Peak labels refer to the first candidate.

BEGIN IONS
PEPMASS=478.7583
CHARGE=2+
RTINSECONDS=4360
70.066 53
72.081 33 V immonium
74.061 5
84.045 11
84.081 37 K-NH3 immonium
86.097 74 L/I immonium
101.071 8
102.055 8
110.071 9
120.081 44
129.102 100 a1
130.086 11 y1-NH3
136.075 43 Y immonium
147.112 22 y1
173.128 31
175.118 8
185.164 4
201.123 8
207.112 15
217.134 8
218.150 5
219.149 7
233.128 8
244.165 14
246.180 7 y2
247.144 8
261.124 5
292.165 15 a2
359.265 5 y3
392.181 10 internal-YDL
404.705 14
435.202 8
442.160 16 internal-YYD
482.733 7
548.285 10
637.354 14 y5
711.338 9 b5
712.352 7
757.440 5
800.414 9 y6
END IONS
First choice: (cam)-VYYDLVK (75%)
Neutral mass: 955.502 Da

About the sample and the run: Sample species: Mus musculus. The sample: genotype: wild type. The protease here was trypsin. Instrument used: Q Exactive Plus. Fragmentation used: HCD.